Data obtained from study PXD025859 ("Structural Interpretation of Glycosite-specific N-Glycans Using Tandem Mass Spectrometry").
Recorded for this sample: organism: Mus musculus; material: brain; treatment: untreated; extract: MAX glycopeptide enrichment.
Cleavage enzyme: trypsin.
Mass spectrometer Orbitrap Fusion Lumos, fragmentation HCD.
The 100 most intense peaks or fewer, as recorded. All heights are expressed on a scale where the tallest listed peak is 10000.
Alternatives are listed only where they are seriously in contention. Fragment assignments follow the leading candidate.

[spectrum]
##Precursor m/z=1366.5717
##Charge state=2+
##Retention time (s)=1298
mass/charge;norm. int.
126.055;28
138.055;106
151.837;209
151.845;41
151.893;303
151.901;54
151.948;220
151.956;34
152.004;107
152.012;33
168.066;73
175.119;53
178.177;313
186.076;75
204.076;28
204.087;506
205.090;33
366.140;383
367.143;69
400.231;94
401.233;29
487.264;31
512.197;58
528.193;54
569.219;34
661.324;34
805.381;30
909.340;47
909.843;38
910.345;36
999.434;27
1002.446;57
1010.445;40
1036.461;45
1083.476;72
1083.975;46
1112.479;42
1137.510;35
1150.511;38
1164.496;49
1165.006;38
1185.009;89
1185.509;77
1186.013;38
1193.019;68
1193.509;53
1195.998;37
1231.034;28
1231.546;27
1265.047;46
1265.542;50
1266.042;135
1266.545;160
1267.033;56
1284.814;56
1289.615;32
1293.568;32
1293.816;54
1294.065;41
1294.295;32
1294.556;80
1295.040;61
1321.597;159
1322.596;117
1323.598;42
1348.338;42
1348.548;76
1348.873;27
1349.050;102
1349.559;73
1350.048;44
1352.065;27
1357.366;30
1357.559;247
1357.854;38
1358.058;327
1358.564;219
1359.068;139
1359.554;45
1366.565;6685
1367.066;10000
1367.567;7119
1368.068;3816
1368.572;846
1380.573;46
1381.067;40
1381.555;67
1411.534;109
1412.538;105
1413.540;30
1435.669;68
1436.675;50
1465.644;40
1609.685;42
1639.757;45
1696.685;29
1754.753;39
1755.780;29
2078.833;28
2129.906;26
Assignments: [(1367.066, "precursor++ 13C"), (1367.567, "precursor++ 13C2"), (1366.565, "precursor++"), (1368.068, "precursor++ 13C3"), (1358.058, "precursor-H2O++ 13C"), (1357.559, "precursor-H2O++"), (1358.564, "precursor-H2O++ 13C2"), (1321.597, "y15"), (1359.068, "precursor-H2O++ 13C3"), (1322.596, "y15 13C"), (1411.534, "b19"), (1412.538, "b19 13C"), (400.231, "y4"), (175.119, "y1"), (1036.461, "y12"), (1323.598, "y15 13C2"), (1609.685, "y19"), (1465.644, "y17"), (1137.510, "y13"), (661.324, "y7"), (487.264, "y5"), (805.381, "y9"), (1413.540, "b19 13C2"), (1696.685, "b22"), (401.233, "y4 13C")]
Best hit: GGGGNSSSSGSGSGSGSGSPSTGSSGSSSSPGAR, 0.90
Modifications: none | Chemical formula: C99H162N38O53 | Calculated monoisotopic mass: 2731.1149 Da | Error: +5.1 ppm | Share of listed intensity explained: 82% | Bond coverage: 10 of 33 | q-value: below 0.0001 | Taxon: Mus musculus | Neutral mass: 2731.129 Da